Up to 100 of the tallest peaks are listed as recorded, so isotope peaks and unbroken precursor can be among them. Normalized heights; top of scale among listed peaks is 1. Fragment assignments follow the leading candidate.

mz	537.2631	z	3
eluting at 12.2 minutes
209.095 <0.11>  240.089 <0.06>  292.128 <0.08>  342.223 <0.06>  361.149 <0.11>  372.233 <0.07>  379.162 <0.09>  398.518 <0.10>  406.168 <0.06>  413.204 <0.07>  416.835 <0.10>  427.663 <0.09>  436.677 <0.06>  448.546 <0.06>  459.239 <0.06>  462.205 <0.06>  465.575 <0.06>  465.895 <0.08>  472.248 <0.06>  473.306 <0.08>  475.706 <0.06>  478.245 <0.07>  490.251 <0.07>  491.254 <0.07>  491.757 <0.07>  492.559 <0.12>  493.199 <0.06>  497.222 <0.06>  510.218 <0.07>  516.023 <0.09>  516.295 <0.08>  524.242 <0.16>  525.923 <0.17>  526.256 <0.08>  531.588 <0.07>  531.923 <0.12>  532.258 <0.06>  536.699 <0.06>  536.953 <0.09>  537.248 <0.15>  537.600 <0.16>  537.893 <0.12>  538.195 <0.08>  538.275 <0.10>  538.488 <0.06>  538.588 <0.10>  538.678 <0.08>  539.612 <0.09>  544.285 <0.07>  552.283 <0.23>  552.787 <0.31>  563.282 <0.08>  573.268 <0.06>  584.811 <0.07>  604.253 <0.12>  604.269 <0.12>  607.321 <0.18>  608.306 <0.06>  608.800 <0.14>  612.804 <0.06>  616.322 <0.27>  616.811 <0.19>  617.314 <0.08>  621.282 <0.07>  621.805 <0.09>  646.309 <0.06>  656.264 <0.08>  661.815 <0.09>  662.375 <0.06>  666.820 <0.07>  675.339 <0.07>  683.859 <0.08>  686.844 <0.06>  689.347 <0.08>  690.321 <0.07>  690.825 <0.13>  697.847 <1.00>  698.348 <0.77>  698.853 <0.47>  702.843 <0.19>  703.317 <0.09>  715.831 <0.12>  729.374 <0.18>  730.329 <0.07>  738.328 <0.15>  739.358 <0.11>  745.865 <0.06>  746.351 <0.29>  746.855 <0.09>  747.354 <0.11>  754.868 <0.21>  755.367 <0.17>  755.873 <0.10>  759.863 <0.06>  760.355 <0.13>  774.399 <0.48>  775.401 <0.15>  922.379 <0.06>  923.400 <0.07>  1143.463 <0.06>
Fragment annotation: 473.31 y4, 774.40 y7, 552.28 y10 2+, 616.32 y11 2+, 697.85 y12 2+, 754.87 y13 2+, 379.16 b3, 607.32 y11-H2O 2+, 689.35 y12-NH3 2+, 745.87 y13-H2O 2+, 746.35 y13-NH3 2+, 361.15 b3-H2O, 666.82 b12-NH3 2+, 531.59 prec-NH3 3+, 531.92 prec-NH3 3+ iso1, 532.26 prec-NH3 3+ iso2, 552.79 y10 2+ iso1, 698.35 y12 2+ iso1, 698.85 y12 2+ iso2, 746.86 y13-NH3 2+ iso1, 747.35 y13-NH3 2+ iso2, 755.37 y13 2+ iso1, 755.87 y13 2+ iso2, 775.40 y7 iso1
Top hit: TNYQNSKDGEIVNK, almost certain
Intensity explained: 45%
Backbone bonds with an ion: 6 of 13
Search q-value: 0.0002

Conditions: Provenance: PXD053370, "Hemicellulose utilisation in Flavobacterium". Organism: Flavobacterium sp. F52. Conditions of this sample: strain: DSM2064 (UW101); material: whole cells; medium: minimal A medium with xyloglucan. Protein digestion was performed with trypsin. Mass spectrometer: Orbitrap Fusion.